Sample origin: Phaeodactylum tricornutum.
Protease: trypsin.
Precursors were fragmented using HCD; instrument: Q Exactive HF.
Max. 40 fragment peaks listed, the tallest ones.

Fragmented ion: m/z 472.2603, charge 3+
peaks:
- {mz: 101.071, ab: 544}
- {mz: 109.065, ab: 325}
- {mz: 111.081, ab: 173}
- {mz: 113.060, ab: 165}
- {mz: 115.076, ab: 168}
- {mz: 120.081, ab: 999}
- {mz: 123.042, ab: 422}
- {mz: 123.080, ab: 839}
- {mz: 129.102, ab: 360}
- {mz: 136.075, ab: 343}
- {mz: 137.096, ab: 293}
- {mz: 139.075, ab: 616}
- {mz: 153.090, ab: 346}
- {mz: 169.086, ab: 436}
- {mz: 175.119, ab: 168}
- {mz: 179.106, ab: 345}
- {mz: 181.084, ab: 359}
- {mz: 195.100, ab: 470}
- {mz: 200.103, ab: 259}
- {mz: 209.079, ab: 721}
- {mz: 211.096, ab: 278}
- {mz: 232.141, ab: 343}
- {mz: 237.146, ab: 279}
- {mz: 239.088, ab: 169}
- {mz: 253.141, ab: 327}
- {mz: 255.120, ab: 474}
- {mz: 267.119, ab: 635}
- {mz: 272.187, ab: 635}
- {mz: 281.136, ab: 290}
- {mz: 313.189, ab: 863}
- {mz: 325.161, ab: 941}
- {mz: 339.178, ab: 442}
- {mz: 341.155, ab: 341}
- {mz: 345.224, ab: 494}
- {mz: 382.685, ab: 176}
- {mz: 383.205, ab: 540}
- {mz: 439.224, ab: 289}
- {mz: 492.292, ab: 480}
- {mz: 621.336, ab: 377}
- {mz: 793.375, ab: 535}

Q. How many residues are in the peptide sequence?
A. Number of residues: 13.

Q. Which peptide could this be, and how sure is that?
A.
- IAQIPVGDEFLGR, confident, 99%

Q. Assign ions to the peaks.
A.
- 101.071: immonium Q
- 120.081: immonium F
- 175.119: y_1
- 232.141: y_2
- 313.189: b_3
- 345.224: y_3
- 492.292: y_4
- 621.336: y_5
- 793.375: y_7